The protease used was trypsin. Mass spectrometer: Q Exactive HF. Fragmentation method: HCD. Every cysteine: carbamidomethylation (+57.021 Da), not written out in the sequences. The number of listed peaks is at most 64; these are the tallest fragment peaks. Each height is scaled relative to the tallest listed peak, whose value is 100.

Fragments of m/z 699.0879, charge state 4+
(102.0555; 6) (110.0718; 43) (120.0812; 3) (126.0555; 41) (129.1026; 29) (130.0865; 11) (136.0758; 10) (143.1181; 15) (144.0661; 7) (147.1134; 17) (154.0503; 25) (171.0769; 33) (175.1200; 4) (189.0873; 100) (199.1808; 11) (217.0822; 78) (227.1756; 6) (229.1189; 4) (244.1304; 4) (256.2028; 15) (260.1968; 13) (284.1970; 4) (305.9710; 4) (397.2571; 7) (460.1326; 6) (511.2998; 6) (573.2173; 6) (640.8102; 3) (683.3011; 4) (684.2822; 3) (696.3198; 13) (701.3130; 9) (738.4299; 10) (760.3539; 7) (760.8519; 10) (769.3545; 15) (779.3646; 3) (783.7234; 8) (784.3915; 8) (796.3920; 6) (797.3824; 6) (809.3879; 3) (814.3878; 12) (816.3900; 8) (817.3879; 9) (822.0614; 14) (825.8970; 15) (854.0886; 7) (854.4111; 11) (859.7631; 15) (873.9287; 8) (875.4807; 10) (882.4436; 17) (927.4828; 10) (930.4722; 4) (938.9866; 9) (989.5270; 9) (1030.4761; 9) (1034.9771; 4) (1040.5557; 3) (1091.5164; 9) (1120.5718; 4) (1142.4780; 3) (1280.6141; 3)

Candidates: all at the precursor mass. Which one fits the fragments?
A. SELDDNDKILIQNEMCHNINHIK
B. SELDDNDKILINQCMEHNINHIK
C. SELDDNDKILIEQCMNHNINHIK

C, i.e. SELDDNDKILIEQCMNHNINHIK.

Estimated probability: 0.99
Fragment ions:
a2 189.09
b2 217.08
imm H 110.07
y1-H2O 129.10
y1 147.11
y14 2+ 882.44
y12 2+ 769.35
y13 2+ 825.90
y21 3+ 859.76
y20 3+ 822.06
y11-NH3 2+ 696.32
y2 260.20
internal IL-CO 199.18
y1-NH3 130.09
y7 875.48
y6 738.43
y12-NH3 2+ 760.85
b9 1030.48
y15 2+ 938.99
y13-NH3 2+ 817.39
y8 989.53
y19 3+ 783.72
y14-NH3 2+ 873.93
y12-H2O 2+ 760.35
y3 397.26
internal DDND 460.13
imm E 102.06
internal IL 227.18
y4 511.30
internal DK 244.13
y9 1120.57
internal LD 229.12
y15-NH3 2+ 930.47
y10 2+ 640.81
y10 1280.61